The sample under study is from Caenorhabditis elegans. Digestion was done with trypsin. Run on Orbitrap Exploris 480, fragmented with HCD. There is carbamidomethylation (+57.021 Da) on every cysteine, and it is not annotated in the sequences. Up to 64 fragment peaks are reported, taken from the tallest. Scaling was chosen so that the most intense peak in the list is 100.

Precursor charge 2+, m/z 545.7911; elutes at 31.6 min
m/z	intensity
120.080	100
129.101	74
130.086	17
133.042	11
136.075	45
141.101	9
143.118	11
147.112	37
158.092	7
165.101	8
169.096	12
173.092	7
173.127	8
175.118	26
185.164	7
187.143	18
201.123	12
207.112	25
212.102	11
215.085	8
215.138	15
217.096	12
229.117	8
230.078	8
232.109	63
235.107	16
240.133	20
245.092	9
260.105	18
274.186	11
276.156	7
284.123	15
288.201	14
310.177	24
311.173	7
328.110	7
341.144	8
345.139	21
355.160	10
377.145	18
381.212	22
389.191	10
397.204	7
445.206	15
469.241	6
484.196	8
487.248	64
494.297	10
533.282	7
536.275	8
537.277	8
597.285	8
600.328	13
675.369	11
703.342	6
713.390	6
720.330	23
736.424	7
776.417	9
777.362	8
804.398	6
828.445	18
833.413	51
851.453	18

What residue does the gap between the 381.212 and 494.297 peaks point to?
The residue mass of leucine or isoleucine (L/I) is 113.084, which matches the gap of 113.085.

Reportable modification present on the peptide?
Yes. On the peptide: cyclisation to pyroglutamate on the N-terminus.

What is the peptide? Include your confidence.
[Gln->pyro-Glu]-QKDELLAYK (confidence 99%)

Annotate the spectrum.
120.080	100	unknown
129.101	74	y1-H2O
130.086	17	y1-NH3
133.042	11	unknown
136.075	45	imm Y
141.101	9	unknown
143.118	11	unknown
147.112	37	y1
158.092	7	unknown
165.101	8	unknown
169.096	12	unknown
173.092	7	unknown
173.127	8	unknown
175.118	26	unknown
185.164	7	unknown
187.143	18	unknown
201.123	12	unknown
207.112	25	unknown
212.102	11	unknown
215.085	8	unknown
215.138	15	unknown
217.096	12	unknown
229.117	8	unknown
230.078	8	unknown
232.109	63	unknown
235.107	16	unknown
240.133	20	b2
245.092	9	unknown
260.105	18	unknown
274.186	11	unknown
276.156	7	unknown
284.123	15	unknown
288.201	14	unknown
310.177	24	y2
311.173	7	unknown
328.110	7	unknown
341.144	8	unknown
345.139	21	unknown
355.160	10	b3
377.145	18	unknown
381.212	22	y3
389.191	10	unknown
397.204	7	unknown
445.206	15	unknown
469.241	6	unknown
484.196	8	b4
487.248	64	unknown
494.297	10	y4
533.282	7	unknown
536.275	8	unknown
537.277	8	p-NH3^2
597.285	8	b5
600.328	13	unknown
675.369	11	unknown
703.342	6	unknown
713.390	6	unknown
720.330	23	unknown
736.424	7	y6
776.417	9	unknown
777.362	8	unknown
804.398	6	unknown
828.445	18	unknown
833.413	51	unknown
851.453	18	y7

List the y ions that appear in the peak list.
y1, y2, y3, y4, y6 and y7.